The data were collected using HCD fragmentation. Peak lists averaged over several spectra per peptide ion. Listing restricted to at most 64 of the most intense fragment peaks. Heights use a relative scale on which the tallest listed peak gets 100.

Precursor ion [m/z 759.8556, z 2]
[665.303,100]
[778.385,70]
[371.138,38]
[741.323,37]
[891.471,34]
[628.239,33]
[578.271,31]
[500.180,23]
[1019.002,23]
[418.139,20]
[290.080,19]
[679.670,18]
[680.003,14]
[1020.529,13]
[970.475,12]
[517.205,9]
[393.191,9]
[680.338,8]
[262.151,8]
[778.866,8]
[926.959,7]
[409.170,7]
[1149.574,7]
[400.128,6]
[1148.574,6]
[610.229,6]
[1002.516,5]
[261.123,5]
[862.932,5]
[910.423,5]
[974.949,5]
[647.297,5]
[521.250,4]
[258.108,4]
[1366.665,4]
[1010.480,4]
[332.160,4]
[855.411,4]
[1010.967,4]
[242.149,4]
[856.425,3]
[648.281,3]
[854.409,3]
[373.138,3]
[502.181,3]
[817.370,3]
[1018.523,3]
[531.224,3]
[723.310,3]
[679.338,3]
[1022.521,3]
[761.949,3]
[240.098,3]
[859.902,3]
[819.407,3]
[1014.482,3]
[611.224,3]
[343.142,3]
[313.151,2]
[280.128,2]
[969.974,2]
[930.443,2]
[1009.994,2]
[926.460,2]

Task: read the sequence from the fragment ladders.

A neutral mass of 1517.697 Da follows from the precursor at m/z 759.8556 with charge 2+.

The y ladder begins at 19.018 (water plus a proton) and is read from the C-terminus:
y2 262.151: +243.133 = tentatively D + K, or R + S, order unknown
y3 393.191: +131.040 = M
y4 521.250: +128.059 = Q
y5 578.271: +57.021 = G
y6 665.303: +87.032 = S
y7 778.385: +113.082 = L/I
y8 891.471: +113.086 = L/I
y10 1148.574: +257.103 = tentatively A + W, or E + Q, order unknown
Last y ion to whole peptide (MH+): 370.13 = a stretch that the mass alone does not identify

For the b series, read from the N-terminus and start from a proton (1.007):
b 371.138: +370.131 = a stretch that the mass alone does not identify
b 500.180: +129.042 = E
b 628.239: +128.059 = Q
b 741.323: +113.084 = L/I
b 854.409: +113.086 = L/I

What the steps support is [370.131 Da]EQLLSGQM[243.133 Da]; they leave the rest open. L = Leu or Ile.

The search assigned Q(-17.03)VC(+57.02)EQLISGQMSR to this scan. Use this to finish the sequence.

- Q(-17.03)VC(+57.02): calculated 370.131, observed 370.131
- SR: calculated 243.133, observed 243.133
Total: 1517.697 Da calculated, 1517.697 Da from the precursor.

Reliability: confident
Assigned peaks: [(240.10, "internal EQ-H2O"), (242.15, "internal QL"), (258.11, "internal EQ"), (262.15, "y2"), (290.08, "internal C(+57.02)E"), (343.14, "a3"), (371.14, "b3"), (393.19, "y3"), (400.13, "internal C(+57.02)EQ-H2O"), (418.14, "internal C(+57.02)EQ"), (500.18, "b4"), (517.21, "internal VC(+57.02)EQ"), (521.25, "y4"), (531.22, "internal C(+57.02)EQL"), (578.27, "y5"), (610.23, "b5-H2O"), (611.22, "b5-H2O M+1"), (628.24, "b5"), (647.30, "y6-H2O"), (648.28, "y6-NH3"), (665.30, "y6"), (723.31, "b6-H2O"), (741.32, "b6"), (778.39, "y7"), (854.41, "b7"), (891.47, "y8"), (1148.57, "y10"), (1149.57, "y10 M+1")]